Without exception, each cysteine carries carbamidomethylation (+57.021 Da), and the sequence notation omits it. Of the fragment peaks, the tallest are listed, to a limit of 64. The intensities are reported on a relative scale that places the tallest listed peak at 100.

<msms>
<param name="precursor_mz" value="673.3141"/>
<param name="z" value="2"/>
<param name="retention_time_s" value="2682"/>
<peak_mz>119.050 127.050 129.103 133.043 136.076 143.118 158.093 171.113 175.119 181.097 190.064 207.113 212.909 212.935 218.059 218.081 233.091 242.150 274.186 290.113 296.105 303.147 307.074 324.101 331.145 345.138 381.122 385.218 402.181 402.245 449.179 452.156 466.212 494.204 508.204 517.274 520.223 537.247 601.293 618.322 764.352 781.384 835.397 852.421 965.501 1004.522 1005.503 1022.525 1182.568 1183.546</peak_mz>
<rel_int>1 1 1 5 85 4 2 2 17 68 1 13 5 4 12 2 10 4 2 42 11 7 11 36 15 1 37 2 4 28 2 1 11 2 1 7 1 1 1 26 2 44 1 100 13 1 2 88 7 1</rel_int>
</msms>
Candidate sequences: {"YCGIAYTDQVR": "99%"}
Formula: C58H88N16O19S
Error: +0.3 ppm
Explained intensity: 77%
Cleavages seen: 10 of 10
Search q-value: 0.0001
Precursor neutral mass: 1344.614 Da
Peak assignments: 133.04: imm. C(cam) | 136.08: imm. Y | 143.12: int. GI-28 | 158.09: y1-17 | 171.11: int. GI | 175.12: y1 | 190.06: int. CG-28 | 218.06: int. CG | 242.15: int. GIA | 274.19: y2 | 296.11: a2 | 324.10: b2 | 331.15: int. CGI | 345.14: int. TDQ | 381.12: b3 | 385.22: y3-17 | 402.18: int. CGIA | 402.25: y3 | 466.21: a4 | 494.20: b4 | 508.20: int. YTDQ | 517.27: y4 | 601.29: y5-17 | 618.32: y5 | 764.35: y6-17 | 781.38: y6 | 835.40: y7-17 | 852.42: y7 | 965.50: y8 | 1004.52: y9-18 | 1005.50: y9-17 | 1022.53: y9 | 1182.57: y10

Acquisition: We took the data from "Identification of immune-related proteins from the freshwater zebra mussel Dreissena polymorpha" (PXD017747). Source species: Dreissena polymorpha. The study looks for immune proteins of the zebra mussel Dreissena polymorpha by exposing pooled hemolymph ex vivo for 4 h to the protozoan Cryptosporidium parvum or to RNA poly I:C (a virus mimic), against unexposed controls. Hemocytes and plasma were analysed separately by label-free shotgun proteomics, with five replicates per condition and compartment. The proteins had been digested by trypsin. Which instrument? Q Exactive HF.